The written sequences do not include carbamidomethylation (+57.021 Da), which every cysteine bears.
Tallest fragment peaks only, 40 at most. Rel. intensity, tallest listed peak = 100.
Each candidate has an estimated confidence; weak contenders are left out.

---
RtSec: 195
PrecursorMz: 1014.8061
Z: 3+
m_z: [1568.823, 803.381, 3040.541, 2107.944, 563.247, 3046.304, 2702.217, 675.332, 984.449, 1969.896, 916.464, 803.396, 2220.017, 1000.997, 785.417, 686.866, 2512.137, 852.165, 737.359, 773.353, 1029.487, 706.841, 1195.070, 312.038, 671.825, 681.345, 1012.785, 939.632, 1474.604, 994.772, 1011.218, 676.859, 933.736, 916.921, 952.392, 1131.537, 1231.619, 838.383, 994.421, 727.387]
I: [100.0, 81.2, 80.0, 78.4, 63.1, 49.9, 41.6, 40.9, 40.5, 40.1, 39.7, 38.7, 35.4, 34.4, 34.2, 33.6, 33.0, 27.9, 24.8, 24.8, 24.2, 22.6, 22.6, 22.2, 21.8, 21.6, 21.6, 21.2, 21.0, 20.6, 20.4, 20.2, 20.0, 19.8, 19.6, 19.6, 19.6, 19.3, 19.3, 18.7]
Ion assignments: y6 675.33, y8 +GA 803.40, y9 +L 916.46, y14 2+ 686.87, y16 +PV 1568.82, y21 2+ 1029.49, b13 1474.60, y15-H2O 2+ 727.39
Peptide: DLLSTYEYDGDN[Deamidated]SPVIQGSALGALNGDEK - 0.40; else DLLSTYEYDGDNSPVIQ[Deamidated]GSALGALNGDEK - 0.10; else something unlisted - 0.50
Observed mass: 3041.396 Da

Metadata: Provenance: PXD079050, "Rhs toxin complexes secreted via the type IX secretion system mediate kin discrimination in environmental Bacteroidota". The sample was obtained from Chryseobacterium nematophagum. Conditions of this sample: material: culture supernatant (secreted proteins); time: overnight culture; extract: TCA precipitation. For digestion, trypsin was used. The experiment used timsTOF HT as its mass spectrometer.